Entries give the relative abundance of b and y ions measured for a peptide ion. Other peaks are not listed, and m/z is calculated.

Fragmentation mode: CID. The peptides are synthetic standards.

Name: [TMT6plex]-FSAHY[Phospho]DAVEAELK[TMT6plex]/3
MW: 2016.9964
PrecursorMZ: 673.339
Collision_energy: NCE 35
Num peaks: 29
336.687 2 b4²⁺
345.223 4 y4²⁺
376.276 54 y1
377.239 13 b1
458.202 8 b5²⁺
459.279 3 y6²⁺
464.271 3 b2
489.360 39 y2
494.797 1 y7²⁺
515.715 35 b6²⁺
535.308 4 b3
551.234 100 b7²⁺
600.768 42 b8²⁺
618.402 36 y3
665.289 32 b9²⁺
689.440 34 y4
700.808 32 b10²⁺
742.355 3 y10²⁺
765.329 94 b11²⁺
777.874 1 y11²⁺
818.482 32 y5
821.871 47 b12²⁺
915.396 6 b5
917.551 6 y6
988.588 6 y7
1030.423 2 b6
1101.460 4 b7
1103.615 2 y8
1200.529 4 b8

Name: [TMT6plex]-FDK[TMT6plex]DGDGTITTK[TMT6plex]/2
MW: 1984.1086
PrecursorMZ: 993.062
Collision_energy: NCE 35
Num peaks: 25
376.276 8 y1
377.239 3 b1
477.323 9 y2
482.779 1 y7²⁺
492.266 14 b2
568.803 5 y9²⁺
578.371 15 y3
647.838 1 b8²⁺
691.455 6 y4
704.380 1 b9²⁺
747.432 51 y10²⁺
792.503 4 y5
804.946 5 y11²⁺
805.427 7 b11²⁺
849.524 97 y6
964.550 100 y7
1021.572 55 y8
1136.599 92 y9
1193.620 2 b7
1294.668 3 b8
1407.752 5 b9
1493.858 9 y10
1508.800 2 b10
1608.885 2 y11
1609.847 3 b11

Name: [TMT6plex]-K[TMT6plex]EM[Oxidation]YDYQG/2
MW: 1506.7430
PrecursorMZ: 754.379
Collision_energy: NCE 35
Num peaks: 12
367.161 2 y3
482.188 4 y4
513.788 4 b4²⁺
571.302 100 b5²⁺
587.428 4 b1
645.251 2 y5
652.833 19 b6²⁺
716.471 42 b2
921.329 1 y7
1026.569 1 b4
1141.596 3 b5
1304.660 3 b6

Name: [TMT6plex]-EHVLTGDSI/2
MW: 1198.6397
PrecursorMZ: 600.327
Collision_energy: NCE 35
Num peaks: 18
219.134 4 y2
334.161 1 y3
354.716 11 b4²⁺
359.213 4 b1
391.182 2 y4
405.240 12 b5²⁺
433.750 7 b6²⁺
491.264 100 b7²⁺
492.230 34 y5
496.272 24 b2
534.780 79 b8²⁺
595.340 5 b3
704.383 3 y7
708.424 55 b4
809.472 19 b5
841.441 2 y8
866.493 4 b6
981.520 7 b7

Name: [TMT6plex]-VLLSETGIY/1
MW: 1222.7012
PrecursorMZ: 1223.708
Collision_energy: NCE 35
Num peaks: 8
442.323 14 b2
555.407 32 b3
642.439 19 b4
771.481 48 b5
872.529 46 b6
895.477 2 y8
929.551 86 b7
1042.635 100 b8

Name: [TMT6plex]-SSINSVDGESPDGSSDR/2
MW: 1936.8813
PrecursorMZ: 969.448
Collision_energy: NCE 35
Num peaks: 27
317.202 2 b1
377.178 1 y3
404.234 4 b2
503.707 3 y10²⁺
517.318 6 b3
521.231 60 y5
631.361 8 b4
636.258 2 y6
718.393 7 b5
733.311 7 y7
817.462 10 b6
820.343 23 y8
932.489 100 b7
949.386 1 y9
989.510 5 b8
1006.407 84 y10
1118.553 24 b9
1121.434 8 y11
1205.585 12 b10
1220.503 3 y12
1307.535 5 y13
1417.664 39 b12
1421.578 6 y14
1534.662 2 y15
1561.718 1 b14
1621.694 2 y16
1763.777 7 b16

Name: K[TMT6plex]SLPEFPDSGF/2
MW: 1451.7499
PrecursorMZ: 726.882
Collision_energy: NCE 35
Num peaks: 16
310.140 2 y3
445.297 5 b2
466.276 3 b6²⁺
514.803 7 b7²⁺
522.219 77 y5
558.381 45 b3
572.316 4 b8²⁺
615.832 21 b9²⁺
644.343 47 b10²⁺
655.434 2 b4
669.288 21 y6
784.477 25 b5
895.383 43 y8
931.545 100 b6
1008.467 5 y9
1143.625 3 b8

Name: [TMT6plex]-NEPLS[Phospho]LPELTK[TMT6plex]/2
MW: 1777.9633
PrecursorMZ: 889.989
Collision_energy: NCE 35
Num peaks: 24
344.213 24 b1
376.276 41 y1
408.755 1 y5²⁺
473.256 85 b2
477.323 15 y2
548.796 4 y7²⁺
570.308 8 b3
590.407 27 y3
605.338 4 y8²⁺
653.865 5 y9²⁺
683.393 37 b4
718.386 15 y10²⁺
719.450 12 y4
816.503 100 y5
850.391 84 b5
929.587 64 y6
963.475 12 b6
1096.585 18 y7
1189.570 6 b8
1209.669 36 y8
1302.654 4 b9
1306.722 28 y9
1403.702 7 b10
1435.765 5 y10

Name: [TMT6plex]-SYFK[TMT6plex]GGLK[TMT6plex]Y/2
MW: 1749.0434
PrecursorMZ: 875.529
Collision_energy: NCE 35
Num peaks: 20
317.202 4 b1
480.266 7 b2
539.339 13 y2
549.821 3 b6²⁺
562.366 3 y6²⁺
606.363 2 b7²⁺
627.334 7 b3
635.900 9 y7²⁺
652.423 4 y3
709.445 9 y4
717.431 21 y8²⁺
766.466 33 y5
784.992 100 b8²⁺
984.592 22 b4
1041.613 7 b5
1098.635 6 b6
1123.724 14 y6
1211.719 11 b7
1270.792 11 y7
1433.856 7 y8